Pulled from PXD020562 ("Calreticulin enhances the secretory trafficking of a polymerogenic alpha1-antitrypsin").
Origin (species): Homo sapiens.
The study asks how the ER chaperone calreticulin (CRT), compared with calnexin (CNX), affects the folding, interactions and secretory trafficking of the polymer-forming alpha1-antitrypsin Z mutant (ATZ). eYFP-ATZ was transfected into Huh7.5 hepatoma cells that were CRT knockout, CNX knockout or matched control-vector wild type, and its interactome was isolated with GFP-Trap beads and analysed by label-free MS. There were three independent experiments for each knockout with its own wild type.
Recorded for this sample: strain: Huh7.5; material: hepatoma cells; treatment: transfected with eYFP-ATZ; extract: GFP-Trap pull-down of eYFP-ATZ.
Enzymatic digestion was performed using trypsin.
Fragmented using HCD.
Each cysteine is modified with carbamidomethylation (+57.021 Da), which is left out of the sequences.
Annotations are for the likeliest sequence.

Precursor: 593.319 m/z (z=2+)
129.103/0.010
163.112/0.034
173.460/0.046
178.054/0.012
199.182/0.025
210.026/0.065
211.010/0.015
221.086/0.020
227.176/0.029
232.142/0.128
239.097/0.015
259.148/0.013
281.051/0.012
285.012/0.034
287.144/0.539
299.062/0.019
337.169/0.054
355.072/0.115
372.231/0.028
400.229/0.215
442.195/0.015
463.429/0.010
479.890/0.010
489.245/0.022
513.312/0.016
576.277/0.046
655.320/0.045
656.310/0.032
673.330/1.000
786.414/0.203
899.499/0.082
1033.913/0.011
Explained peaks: 199.182 is internal LL-CO, 227.176 is internal LL, 232.142 is y2, 259.148 is a2, 287.144 is b2, 337.169 is y7 2+, 372.231 is a3, 400.229 is b3, 442.195 is internal PSAAD, 489.245 is y5, 513.312 is b4, 576.277 is y6, 655.320 is y7-H2O, 673.330 is y7, 786.414 is y8, 899.499 is y9
Candidates, best first:
1. [Acetyl]-MLLLPSAADGR: almost certain
PTMs: acetylation on the N-terminus
Molecular formula: C51H88N14O16S
Calculated mass: 1184.6223 Da
Backbone bonds with an ion: 6 of 10
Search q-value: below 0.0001
Source protein: DnaJ homolog subfamily C member 2 (DNAJC2, Q99543)
Observed mass: 1184.623 Da